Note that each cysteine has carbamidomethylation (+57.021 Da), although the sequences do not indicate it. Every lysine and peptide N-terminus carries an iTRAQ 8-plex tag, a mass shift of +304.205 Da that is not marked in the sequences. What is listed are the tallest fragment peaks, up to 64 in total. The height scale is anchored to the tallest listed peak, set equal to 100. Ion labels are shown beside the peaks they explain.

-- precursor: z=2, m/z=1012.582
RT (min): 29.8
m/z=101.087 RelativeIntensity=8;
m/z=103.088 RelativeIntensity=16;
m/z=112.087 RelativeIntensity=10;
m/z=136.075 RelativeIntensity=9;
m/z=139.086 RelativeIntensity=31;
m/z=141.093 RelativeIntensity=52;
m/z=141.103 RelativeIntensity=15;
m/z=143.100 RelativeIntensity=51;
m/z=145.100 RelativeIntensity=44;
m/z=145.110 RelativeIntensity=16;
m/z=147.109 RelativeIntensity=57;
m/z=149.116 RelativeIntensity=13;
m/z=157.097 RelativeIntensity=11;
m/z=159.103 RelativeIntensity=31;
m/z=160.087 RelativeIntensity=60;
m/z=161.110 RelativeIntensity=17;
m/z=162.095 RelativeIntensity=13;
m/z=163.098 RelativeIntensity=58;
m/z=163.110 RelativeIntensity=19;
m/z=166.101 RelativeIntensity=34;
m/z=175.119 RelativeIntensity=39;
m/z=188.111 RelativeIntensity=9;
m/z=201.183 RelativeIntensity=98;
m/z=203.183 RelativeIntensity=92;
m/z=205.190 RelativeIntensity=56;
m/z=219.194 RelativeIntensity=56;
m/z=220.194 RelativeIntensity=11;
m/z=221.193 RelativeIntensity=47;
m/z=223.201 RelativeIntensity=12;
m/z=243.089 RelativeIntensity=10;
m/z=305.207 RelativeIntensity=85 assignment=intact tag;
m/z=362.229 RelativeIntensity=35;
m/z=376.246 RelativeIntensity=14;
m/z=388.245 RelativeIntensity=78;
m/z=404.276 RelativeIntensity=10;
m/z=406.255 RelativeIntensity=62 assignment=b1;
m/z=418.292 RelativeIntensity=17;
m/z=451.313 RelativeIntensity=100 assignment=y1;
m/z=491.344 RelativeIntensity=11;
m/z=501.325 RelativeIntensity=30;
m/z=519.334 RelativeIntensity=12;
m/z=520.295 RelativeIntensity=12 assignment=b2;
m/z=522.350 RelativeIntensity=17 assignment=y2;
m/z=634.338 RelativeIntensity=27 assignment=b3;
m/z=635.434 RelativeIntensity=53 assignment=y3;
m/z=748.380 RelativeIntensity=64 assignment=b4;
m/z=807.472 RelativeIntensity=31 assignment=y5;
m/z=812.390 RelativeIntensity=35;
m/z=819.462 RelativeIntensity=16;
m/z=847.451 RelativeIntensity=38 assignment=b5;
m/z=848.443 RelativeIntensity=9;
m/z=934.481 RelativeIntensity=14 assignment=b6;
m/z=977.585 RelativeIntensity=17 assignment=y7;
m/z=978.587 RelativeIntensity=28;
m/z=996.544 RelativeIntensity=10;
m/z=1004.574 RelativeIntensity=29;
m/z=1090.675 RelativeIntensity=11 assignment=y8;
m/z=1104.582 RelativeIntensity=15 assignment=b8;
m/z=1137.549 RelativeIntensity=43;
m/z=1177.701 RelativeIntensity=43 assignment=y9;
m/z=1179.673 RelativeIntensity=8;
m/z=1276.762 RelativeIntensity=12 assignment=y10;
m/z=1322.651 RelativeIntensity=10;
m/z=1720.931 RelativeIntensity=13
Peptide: TNNNVSLGLGDLAK - confident
Mods: only the fixed ones | Calculated monoisotopic mass: 2023.1523 Da | Bond coverage: 12 of 13 | From protein: Photosystem II extrinsic protein V (psbV, B0JSW0) | Position in protein: 74-87 | Residues the ladder does not order: G10-D11

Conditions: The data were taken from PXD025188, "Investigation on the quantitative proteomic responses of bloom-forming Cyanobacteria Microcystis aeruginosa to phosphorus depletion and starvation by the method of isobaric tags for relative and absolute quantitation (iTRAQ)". The sample was prepared from Microcystis aeruginosa. Experimental condition: strain: FACHB-905; material: cells; medium: BG-11 with varied phosphorus; time: 7 days; mixed conditions: phosphorus 5.4 mg/L (2 replicates), 0.054 mg/L (3 replicates), 0 mg/L (3 replicates); fraction: SCX fraction 10. Proteolysis: trypsin. Mass spectrometer Q Exactive HF, fragmentation HCD.